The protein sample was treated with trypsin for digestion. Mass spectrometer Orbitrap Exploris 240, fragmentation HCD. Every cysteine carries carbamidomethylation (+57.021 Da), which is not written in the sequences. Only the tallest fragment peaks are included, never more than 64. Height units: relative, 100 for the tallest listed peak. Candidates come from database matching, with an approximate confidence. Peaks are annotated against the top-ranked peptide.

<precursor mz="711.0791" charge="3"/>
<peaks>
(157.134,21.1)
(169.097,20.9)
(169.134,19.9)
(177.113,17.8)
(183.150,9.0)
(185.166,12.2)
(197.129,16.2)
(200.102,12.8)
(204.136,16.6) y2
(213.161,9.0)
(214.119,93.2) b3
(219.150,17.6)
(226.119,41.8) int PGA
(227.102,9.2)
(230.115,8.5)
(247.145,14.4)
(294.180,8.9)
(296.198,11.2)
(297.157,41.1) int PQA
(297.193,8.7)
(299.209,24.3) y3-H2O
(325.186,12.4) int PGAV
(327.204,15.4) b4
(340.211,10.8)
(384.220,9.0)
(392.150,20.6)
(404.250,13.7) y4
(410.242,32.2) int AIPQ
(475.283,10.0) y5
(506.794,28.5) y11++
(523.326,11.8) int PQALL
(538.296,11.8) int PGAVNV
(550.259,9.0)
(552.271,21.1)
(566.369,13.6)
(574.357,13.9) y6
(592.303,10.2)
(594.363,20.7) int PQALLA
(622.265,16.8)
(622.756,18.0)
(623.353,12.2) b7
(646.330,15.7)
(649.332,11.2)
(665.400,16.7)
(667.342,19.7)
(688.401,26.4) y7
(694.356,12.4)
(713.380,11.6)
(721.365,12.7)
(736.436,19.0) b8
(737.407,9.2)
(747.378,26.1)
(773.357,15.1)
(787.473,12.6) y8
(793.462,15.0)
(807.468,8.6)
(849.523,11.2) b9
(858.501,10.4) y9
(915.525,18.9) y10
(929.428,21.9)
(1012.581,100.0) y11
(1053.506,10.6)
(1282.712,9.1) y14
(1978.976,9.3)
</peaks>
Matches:
1. AAAIPQALLAAQPGAVNVASLGK, probability 99%
Mods: none
Theoretical neutral mass: 2130.2161 Da
Error: -0.3 ppm
Backbone bonds with an ion: 14 of 22
Observed mass: 2130.215 Da